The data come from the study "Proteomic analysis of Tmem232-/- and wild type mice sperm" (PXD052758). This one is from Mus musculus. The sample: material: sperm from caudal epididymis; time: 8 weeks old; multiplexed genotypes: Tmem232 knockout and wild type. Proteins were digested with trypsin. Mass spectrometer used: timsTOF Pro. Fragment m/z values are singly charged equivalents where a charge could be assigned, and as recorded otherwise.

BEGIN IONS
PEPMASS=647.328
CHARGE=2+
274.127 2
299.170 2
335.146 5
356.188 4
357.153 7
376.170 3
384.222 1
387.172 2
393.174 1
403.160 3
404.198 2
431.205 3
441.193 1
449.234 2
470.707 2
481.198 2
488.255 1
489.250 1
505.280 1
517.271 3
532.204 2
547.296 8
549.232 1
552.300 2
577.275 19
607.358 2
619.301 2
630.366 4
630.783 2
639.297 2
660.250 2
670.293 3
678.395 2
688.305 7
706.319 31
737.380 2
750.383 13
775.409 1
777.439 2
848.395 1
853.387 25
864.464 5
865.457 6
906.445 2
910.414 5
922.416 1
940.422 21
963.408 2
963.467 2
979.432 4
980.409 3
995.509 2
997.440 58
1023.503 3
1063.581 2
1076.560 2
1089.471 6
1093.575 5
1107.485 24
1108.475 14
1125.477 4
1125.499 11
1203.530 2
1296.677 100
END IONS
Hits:
#1 EATQSFLIC[Carbamidomethyl]PK (0.90)
Modified residues: carbamidomethylation on C9
Elemental formula: C57H92N14O18S
Monoisotopic mass: 1292.6435 Da
Share of listed intensity explained: 8%
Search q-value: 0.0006
Protein match: Alpha-2-macroglobulin-like protein 1 (A2ml1, Q3UU35)
Residues the ladder does not order: E1-A2, T3-Q4, C9-K11
Fragment matches:
y3 +C[Carbamidomethyl]PK 404.198
y4 +I 517.271
y5 +L 630.366
y6 +F 777.439
y7 +S 864.464
y9 +TQ 1093.575
y9^2 547.296
y3-NH3 387.172
y8-NH3^2 488.255
y9-NH3 1076.560